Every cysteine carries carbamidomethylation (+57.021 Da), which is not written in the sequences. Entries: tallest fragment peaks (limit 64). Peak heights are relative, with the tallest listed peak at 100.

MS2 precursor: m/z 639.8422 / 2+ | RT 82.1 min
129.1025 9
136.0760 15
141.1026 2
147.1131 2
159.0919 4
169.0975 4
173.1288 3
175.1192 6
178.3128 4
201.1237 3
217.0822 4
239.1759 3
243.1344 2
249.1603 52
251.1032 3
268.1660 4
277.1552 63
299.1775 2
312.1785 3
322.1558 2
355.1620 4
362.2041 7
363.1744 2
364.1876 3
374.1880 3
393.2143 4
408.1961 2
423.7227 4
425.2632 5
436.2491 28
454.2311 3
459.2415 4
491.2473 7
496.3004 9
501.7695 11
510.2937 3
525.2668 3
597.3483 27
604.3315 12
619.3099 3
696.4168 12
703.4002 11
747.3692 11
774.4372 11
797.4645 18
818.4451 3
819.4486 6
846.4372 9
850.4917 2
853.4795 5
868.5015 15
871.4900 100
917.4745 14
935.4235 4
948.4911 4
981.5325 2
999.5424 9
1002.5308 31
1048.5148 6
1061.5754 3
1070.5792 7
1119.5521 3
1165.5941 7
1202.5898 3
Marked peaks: 147.1131 is y1 +K, 362.2041 is y4 +GTG, 491.2473 is y5 +E, 604.3315 is y6 +L, 703.4002 is y7 +V, 774.4372 is y8 +A, 871.4900 is y9 +P, 436.2491 is y9²⁺, 1002.5308 is y10 +M, 501.7695 is y10²⁺, 1165.5941 is y11 +Y, 277.1552 is b2 +IY, 408.1961 is b3 +M, 917.4745 is b8, 129.1025 is y1-H2O, 853.4795 is y9-H2O, 249.1603 is a2, 141.1026 is int. PA-CO, 169.0975 is int. PA, 243.1344 is int. LE, 268.1660 is int. PAV, 510.2937 is int. PAVLE, 136.0760 is immonium Y
Candidate: IYMPAVLEGTGK - high
Formula: C58H95N13O17S
Precursor mass error: +0.7 ppm
Backbone bonds with an ion: 9 of 11
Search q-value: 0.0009
Specificity: one end was not made by the enzyme

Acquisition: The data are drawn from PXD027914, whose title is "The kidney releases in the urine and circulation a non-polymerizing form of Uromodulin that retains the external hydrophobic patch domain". Derived from Homo sapiens. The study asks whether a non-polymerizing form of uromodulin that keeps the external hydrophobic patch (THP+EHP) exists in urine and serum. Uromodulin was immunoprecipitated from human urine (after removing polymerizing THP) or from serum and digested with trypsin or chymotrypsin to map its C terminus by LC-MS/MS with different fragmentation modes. Recorded for this sample: method: Orbitrap Fusion Lumos, trypsin digest, EThcD. The protease here was trypsin. The experiment used HCD for fragmentation.